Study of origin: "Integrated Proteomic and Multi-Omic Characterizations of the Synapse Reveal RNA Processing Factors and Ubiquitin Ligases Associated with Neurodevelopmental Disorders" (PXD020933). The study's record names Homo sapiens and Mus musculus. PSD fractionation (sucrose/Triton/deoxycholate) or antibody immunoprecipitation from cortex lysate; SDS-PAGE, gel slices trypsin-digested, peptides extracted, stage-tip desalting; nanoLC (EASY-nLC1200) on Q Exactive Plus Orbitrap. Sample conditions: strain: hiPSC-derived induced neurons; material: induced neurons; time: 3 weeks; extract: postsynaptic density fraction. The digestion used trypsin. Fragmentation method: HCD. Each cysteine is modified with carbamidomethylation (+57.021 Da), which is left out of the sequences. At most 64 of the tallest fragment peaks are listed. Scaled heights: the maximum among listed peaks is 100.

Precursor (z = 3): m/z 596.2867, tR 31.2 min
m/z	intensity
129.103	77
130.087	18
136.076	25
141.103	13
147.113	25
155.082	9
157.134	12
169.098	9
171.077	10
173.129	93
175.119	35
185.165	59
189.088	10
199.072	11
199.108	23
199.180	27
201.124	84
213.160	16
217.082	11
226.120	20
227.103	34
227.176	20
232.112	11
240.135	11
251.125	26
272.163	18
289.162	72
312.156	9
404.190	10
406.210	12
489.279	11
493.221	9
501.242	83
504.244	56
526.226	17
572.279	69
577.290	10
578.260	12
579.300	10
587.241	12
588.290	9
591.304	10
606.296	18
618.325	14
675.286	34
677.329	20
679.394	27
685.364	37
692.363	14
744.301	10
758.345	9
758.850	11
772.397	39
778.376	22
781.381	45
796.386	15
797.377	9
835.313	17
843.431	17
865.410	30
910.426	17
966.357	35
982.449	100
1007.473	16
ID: TVAPQGQDM(+15.99)ASIAPDNR
Reliability: 99%
Theoretical neutral mass: 1785.8316 Da | Intensity explained: 38% | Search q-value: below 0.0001 | Protein: Ankyrin-2 (ANK2, Q01484) | Residues whose order the peaks leave open: T1-V2, P4-D8
Annotation:
175.119: y1
289.162: y2
404.190: y3
501.242: y4
251.125: y4^2
572.279: y5
685.364: y6
772.397: y7
843.431: y8
758.345: y14^2
201.124: b2
272.163: b3
797.377: b8
173.129: a2
526.226: int PQGQD
758.850: y14^2 13C